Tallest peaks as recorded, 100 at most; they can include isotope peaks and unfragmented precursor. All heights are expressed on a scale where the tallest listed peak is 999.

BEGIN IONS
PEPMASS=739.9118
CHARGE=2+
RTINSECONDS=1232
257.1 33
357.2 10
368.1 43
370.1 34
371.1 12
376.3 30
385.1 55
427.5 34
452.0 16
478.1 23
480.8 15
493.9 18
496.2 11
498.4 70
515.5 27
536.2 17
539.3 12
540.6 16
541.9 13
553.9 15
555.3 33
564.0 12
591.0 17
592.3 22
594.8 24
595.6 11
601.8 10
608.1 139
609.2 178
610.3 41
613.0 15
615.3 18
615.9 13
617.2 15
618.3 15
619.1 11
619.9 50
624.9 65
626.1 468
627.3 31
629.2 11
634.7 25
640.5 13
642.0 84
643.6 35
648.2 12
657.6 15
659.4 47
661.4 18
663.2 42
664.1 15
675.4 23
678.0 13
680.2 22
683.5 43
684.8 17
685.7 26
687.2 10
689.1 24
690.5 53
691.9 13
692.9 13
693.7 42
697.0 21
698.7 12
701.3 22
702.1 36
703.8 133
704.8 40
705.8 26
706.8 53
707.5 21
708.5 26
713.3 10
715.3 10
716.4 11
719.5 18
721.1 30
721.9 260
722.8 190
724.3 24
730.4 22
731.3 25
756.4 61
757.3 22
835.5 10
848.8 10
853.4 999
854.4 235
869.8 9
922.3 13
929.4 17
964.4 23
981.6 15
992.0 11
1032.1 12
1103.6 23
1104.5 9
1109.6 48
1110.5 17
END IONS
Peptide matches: {"IQQQQPPPGEK[TMT6plex]": "confident, 99%"}
Modifications: a TMT 6/10/11-plex tag on K11 | Monoisotopic mass: 1477.8092 Da | Intensity explained: 48% | Bonds covered: 6 of 10 | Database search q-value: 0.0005 | Organism: Homo sapiens | Neutral mass: 1477.809 Da | Residues whose order the peaks leave open: P8-E10
Explained peaks: [(370.1, "b3"), (371.1, "b3 isotope"), (376.3, "y1"), (555.3, "y8++"), (609.2, "b5-NH3"), (610.3, "b5-NH3 isotope"), (626.1, "b5"), (659.4, "y4"), (683.5, "y10++"), (756.4, "y5"), (757.3, "y5 isotope"), (853.4, "y6"), (854.4, "y6 isotope"), (1103.6, "b10"), (1104.5, "b10 isotope"), (1109.6, "y8"), (1110.5, "y8 isotope")]

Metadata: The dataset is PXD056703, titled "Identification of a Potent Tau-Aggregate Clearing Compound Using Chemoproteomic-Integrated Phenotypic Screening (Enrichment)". The material is from Homo sapiens. Chemoproteomic target identification for a tau-aggregate clearing compound: SH-SY5Y cells were treated with photoaffinity/alkyne probe compounds with or without excess competitor compound, and probe-labelled proteins were enriched and quantified by TMT multiplexing. The study aims to find the protein targets (e.g. ER thioredoxin-domain proteins) that mediate tau aggregate clearance. Sample details: strain: SH-SY5Y; material: cell lysate; extract: streptavidin enrichment of probe-labelled proteins. The proteins had been digested by trypsin. These are CID spectra acquired on Orbitrap Fusion Lumos. Fragment masses are of low resolution, good to about 0.5 m/z.